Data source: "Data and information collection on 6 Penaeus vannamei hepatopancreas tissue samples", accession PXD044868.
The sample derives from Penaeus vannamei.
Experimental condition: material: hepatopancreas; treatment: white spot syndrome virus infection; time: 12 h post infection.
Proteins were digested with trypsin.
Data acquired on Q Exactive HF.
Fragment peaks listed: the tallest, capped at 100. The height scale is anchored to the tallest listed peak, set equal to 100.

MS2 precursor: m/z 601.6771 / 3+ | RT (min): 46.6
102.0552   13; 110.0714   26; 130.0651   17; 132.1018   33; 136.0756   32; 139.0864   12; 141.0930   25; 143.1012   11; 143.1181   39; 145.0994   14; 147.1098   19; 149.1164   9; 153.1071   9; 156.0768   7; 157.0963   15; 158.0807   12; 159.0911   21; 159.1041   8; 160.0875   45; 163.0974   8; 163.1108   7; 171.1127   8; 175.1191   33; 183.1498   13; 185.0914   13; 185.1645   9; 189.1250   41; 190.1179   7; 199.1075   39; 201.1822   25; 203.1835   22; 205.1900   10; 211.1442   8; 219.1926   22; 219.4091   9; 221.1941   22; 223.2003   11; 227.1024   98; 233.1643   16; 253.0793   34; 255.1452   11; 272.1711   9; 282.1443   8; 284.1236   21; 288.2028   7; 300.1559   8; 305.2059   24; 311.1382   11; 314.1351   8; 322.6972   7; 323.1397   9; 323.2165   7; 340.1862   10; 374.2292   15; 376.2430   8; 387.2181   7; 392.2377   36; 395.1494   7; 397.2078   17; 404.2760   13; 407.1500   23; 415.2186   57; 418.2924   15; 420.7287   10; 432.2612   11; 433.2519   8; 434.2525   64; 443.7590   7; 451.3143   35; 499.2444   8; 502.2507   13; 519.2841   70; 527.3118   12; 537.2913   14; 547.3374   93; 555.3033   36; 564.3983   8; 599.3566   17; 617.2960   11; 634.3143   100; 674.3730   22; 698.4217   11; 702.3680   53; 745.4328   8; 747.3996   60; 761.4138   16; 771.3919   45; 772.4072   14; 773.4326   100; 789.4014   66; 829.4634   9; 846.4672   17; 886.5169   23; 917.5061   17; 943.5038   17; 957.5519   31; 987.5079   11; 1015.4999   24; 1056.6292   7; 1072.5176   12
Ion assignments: {"y1+": 175.1191, "y2+": 288.2028, "y4+": 432.2612, "y5+": 519.2841, "y6+": 634.3143, "y7+": 747.3996, "y8+": 846.4672, "y9+": 917.5061, "y11+++": 387.2181, "b1+": 434.2525, "b2+": 547.3374, "b4+": 773.4326, "b5+": 886.5169, "b6+": 957.5519, "b7+": 1056.6292, "y6-NH3+": 617.2960, "y8-NH3++": 415.2186, "int(IPE)": 340.1862, "imm. E": 102.0552}
Top hit: [+304.2054]-EIPEIAVIN[+0.9840]SGSIR
Assignment confidence: 0.99
Chemical formula: C72[13C]7H135N20[15N]O26 | Calculated monoisotopic mass: 1802.0092 Da | Explained intensity: 33% | Cleavages seen: 12 of 13 | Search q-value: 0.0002 | Protein's organism: Penaeus vannamei | Residues the ladder does not order: G11-S12